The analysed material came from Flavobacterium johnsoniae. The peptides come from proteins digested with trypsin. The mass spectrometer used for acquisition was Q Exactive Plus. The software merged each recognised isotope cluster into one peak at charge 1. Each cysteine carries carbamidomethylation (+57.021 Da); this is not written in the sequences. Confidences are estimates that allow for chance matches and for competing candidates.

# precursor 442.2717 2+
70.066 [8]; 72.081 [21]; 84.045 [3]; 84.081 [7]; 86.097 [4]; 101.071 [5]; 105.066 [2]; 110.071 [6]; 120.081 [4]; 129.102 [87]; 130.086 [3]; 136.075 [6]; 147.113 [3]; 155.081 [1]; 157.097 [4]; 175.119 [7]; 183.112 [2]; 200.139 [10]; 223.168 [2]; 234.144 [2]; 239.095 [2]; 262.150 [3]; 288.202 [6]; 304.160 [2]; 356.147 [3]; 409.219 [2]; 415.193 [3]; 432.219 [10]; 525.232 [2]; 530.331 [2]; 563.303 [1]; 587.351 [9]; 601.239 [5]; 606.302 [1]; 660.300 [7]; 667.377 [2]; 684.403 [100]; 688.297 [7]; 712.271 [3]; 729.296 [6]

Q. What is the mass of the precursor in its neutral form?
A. Taking the proton mass 1.00728 off the m/z and then multiplying by 2 gives 882.529 Da.

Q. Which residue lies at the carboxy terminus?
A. Arginine (R)

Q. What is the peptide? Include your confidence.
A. AKPGLELR (firm, 99%)

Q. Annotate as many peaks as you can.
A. immonium P at 70.066, immonium E-H2O at 84.045, immonium K-NH3 at 84.081, immonium L/I at 86.097, int. PG at 155.081, y1+ at 175.119, b2-NH3+ at 183.112, b2+ at 200.139, y2+ at 288.202, y4+ at 530.331, y5+ at 587.351, y6-NH3+ at 667.377, y6+ at 684.403